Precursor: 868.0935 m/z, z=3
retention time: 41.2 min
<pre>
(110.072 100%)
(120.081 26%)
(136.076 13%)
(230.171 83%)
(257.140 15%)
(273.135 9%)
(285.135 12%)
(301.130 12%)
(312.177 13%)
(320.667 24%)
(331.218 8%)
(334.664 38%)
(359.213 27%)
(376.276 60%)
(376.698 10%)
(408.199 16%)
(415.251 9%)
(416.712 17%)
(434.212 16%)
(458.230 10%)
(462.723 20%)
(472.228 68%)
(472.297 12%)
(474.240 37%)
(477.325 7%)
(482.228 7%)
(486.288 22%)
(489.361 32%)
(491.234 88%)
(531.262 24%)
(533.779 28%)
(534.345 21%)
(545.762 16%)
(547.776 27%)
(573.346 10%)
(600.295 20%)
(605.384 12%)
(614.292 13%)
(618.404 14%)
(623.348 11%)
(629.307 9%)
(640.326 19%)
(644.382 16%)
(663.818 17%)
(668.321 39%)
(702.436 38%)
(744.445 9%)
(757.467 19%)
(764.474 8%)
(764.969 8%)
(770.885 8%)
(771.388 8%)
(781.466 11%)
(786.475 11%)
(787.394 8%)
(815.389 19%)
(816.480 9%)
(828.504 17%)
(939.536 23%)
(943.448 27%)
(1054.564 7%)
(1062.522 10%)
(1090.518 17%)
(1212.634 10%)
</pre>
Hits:
1. [TMT6plex]-EN[Deamidated]GHFQFHYSADGTYELK[TMT6plex], probability 99%
Molecular formula: C113[13C]8H170N26[15N]2O36
Error: +1.7 ppm
Intensity explained: 59%
Cleavages seen: 15 of 17
From protein: Titin (Ttn, A2ASS6)
Protein's organism: Mus musculus
Order not shown by the fragments: S10-A11, G13-T14
Labelled peaks: Imm-H 110.07, Imm-F 120.08, Imm-Y 136.08, whole tag 230.17, internal HF-CO 257.14, internal HY-CO 273.14, internal HF 285.14, internal HY 301.13, a1 331.22, b4(2+) 334.66, b1 359.21, y1 376.28, b5(2+) 408.20, b6(2+) 472.23, b2 474.24, y2 489.36, b3 531.26, b7(2+) 545.76, b8(2+) 614.29, y3 618.40, a4 640.33, b4 668.32, y4 781.47, a5 787.39, b5 815.39, y6 939.54, b6 943.45, y7 1054.56, a7 1062.52, b7 1090.52, y9 1212.63

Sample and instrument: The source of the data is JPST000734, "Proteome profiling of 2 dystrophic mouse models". The sample was taken from Mus musculus. Recorded for this sample: strain: C57BL/6 background; material: tibialis anterior muscle; health: mixed: healthy and Duchenne muscular dystrophy models; time: 80 weeks of age; multiplexed genotypes: wild type, mdx, mdx52 (3 mice each); fraction: IEF fraction 57. The protease used was trypsin. The mass spectrometer used was Q Exactive, with HCD as the fragmentation method.